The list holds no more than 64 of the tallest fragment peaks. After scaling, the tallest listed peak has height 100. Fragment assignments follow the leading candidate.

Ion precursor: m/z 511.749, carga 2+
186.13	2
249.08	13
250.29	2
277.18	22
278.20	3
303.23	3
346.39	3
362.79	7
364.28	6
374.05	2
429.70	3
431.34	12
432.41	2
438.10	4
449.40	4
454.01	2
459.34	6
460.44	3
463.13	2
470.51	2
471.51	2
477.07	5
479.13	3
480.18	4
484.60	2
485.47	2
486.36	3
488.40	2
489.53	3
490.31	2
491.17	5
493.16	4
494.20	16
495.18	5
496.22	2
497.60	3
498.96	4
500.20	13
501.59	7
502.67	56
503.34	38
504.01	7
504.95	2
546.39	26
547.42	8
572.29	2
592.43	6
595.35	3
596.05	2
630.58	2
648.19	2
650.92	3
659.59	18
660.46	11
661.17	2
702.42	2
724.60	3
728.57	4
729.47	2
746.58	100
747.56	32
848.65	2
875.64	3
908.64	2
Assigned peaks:
mz,ion
303.23,y2 +QR
431.34,y3 +Q
546.39,y4 +D
659.59,y5 +I
746.58,y6 +S
875.64,y7 +E
277.18,b2 +FE
364.28,b3 +S
592.43,b5 +ID
848.65,b7 +QQ
728.57,y6-H2O
346.39,b3-H2O
459.34,b4-H2O
702.42,b6-H2O
249.08,a2
502.67,prec-H2O 2+
432.41,y3 iso1
547.42,y4 iso1
747.56,y6 iso1
Top hit: FESIDQQR [99%]
Chemical formula: C43H67N13O16
Explained intensity: 61%
Bond coverage: 7 of 7
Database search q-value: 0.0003
Neutral mass: 1021.483 Da

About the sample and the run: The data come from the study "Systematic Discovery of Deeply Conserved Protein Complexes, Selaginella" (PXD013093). The sample was prepared from Selaginella moellendorffii. Recorded for this sample: run type: fraction series; material: green tissue; extract: native protein extract, size exclusion chromatography; fraction: SEC fraction 06. The digest was prepared with trypsin. Acquired on Orbitrap Fusion Lumos. Expect fragment mass errors of up to 0.5 m/z.